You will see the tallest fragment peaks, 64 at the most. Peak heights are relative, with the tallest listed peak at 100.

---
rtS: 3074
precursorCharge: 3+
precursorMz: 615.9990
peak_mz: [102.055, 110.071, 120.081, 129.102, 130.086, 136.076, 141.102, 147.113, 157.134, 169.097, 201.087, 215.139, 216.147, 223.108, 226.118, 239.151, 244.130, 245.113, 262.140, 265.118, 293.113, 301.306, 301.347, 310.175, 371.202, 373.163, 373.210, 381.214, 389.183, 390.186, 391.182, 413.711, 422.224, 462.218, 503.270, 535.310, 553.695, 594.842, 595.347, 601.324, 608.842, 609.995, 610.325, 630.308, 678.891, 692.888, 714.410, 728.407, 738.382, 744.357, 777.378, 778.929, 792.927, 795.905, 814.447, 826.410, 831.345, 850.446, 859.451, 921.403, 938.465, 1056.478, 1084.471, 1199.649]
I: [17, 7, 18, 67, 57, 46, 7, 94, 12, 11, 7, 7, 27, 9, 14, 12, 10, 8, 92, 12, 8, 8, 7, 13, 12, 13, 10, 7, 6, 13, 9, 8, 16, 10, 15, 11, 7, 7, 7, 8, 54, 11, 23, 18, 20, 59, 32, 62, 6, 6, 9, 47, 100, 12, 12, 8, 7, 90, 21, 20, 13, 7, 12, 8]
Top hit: VRDSTGARIIFPAAEDK
Match probability: 99%
Could also be: n/a
Mods: none
Molecular formula: C80H132N24O26
Precursor mass error: +0.4 ppm
Protein's organism: Mus musculus
Precursor neutral mass: 1844.975 Da
Fragment assignments: b15++ 792.927, y1+ 147.113, y2+ 262.140, b16++ 850.446, y1-H2O+ 129.102, b14++ 728.407, b13++ 692.888, y1-NH3+ 130.086, b11++ 608.842, p-NH3+++ 610.325, y6+ 630.308, b2-NH3++ 120.081, immonium E 102.055, b8++ 422.224, b2-NH3+ 239.151, y15++ 795.905, b3+ 371.202, b10++ 535.310, internal PA 169.097, p-H2O+++ 609.995, y4+ 462.218, y2-H2O+ 244.130, y3+ 391.182, y7+ 777.378, b8-NH3+ 826.410, b8-NH3++ 413.711, b11-NH3+ 1199.649, y2-NH3+ 245.113, internal AE 201.087, internal PA-CO 141.102

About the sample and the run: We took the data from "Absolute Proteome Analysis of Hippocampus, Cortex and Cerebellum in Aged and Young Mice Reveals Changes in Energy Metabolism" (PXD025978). Organism of origin: Mus musculus. Label-free total protein approach proteomics comparing young (1 month) and aged (22 month) mouse brains. Hippocampus, frontal cortex and cerebellum from five animals per age group were analysed to assess age-related changes in energy metabolism and neurotransmission proteins. Sample details: strain: C57BL/10J; extract: SDS lysate, MED FASP LysC and trypsin digest. Digest: trypsin. Acquisition details: instrument Q Exactive HF, fragmentation HCD.